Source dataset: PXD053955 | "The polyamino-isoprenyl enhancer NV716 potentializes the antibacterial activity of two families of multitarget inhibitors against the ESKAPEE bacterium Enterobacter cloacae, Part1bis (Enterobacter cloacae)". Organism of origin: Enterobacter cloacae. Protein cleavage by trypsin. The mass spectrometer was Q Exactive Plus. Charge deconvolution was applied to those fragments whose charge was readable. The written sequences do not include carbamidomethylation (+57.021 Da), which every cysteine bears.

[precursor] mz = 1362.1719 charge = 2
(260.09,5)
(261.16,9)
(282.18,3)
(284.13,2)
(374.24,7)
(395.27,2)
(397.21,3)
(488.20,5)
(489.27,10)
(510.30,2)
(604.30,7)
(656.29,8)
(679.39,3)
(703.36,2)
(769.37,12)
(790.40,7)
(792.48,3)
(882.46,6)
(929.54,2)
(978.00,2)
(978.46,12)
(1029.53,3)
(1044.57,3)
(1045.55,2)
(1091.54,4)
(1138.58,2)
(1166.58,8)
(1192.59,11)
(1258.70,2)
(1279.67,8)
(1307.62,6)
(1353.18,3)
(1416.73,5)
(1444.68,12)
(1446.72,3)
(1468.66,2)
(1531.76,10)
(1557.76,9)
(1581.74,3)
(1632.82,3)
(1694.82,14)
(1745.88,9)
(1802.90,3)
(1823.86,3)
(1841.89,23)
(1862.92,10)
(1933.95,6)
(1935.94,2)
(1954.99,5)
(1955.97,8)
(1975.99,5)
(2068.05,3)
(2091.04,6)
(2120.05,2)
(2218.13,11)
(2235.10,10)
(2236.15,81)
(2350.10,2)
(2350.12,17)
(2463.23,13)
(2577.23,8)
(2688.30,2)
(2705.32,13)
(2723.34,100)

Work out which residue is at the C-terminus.
K, that is, lysine.

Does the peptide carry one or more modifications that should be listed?
Negative.

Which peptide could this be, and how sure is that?
SGDIDPAIIFHLHDTLGMSVDDINK, 0.99

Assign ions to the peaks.
m/z 261.16: y(2)
m/z 374.24: y(3)
m/z 489.27: y(4)
m/z 604.30: y(5)
m/z 703.36: y(6)
m/z 790.40: y(7)
m/z 978.46: y(9)
m/z 1091.54: y(10)
m/z 1192.59: y(11)
m/z 1307.62: y(12)
m/z 1444.68: y(13)
m/z 1557.76: y(14)
m/z 1694.82: y(15)
m/z 1841.89: y(16)
m/z 1954.99: y(17)
m/z 978.00: y(17)^2
m/z 2068.05: y(18)
m/z 2236.15: y(20)
m/z 260.09: b(3)
m/z 488.20: b(5)
m/z 656.29: b(7)
m/z 769.37: b(8)
m/z 882.46: b(9)
m/z 1029.53: b(10)
m/z 1166.58: b(11)
m/z 1279.67: b(12)
m/z 1416.73: b(13)
m/z 1531.76: b(14)
m/z 1632.82: b(15)
m/z 1745.88: b(16)
m/z 1802.90: b(17)
m/z 1933.95: b(18)
m/z 2120.05: b(20)
m/z 2235.10: b(21)
m/z 2350.10: b(22)
m/z 2577.23: b(24)
m/z 1823.86: y(16)-18
m/z 2218.13: y(20)-18
m/z 1353.18: precursor-18^2
m/z 2723.34: precursor
m/z 282.18: int PAI
m/z 284.13: int DPA
m/z 395.27: int PAII
m/z 397.21: int IDPA
m/z 679.39: int PAIIFH

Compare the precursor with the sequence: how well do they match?
The expected m/z is 1362.1709, making the error +0.7 ppm.

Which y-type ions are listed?
y2, y3, y4, y5, y6, y7, y9, y10, y11, y12, y13, y14, y15, y16, y17, y18 and y20.

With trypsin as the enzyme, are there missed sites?
No site was missed.

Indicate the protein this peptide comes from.
Acetate kinase (ackA, A0ABD0BSG2), residues 244 to 268.